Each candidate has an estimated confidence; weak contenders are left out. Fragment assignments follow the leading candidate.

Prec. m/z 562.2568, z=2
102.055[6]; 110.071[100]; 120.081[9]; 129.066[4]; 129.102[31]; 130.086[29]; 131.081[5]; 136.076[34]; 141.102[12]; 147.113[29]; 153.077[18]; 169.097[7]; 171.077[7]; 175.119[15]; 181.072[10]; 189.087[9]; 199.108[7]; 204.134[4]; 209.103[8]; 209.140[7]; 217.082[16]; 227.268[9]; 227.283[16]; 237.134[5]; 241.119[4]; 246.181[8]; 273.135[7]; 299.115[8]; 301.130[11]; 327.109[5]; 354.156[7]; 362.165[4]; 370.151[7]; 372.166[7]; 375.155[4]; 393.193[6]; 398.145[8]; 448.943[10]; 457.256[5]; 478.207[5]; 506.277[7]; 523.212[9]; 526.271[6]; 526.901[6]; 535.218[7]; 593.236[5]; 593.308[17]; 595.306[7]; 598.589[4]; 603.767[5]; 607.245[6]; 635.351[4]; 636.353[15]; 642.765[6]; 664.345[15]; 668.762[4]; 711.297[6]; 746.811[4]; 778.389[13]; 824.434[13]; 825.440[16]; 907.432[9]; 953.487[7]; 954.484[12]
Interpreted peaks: Imm-E (102.055), y1 (175.119), a2 (189.087), b2 (217.082), y3 (393.193), y4 (506.277), y5 (593.308), y6 (664.345), y7 (778.389), y8 (907.432)
Candidate: TDENASISMR, secure
PTMs: none
Elemental formula: C43H74N14O19S
Monoisotopic mass: 1122.4975 Da
Precursor mass error: +1.3 ppm
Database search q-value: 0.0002
Residues whose order the peaks leave open: T1-D2, S8-M9

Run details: Proteolytic enzyme: trypsin. Peptides were fragmented with HCD.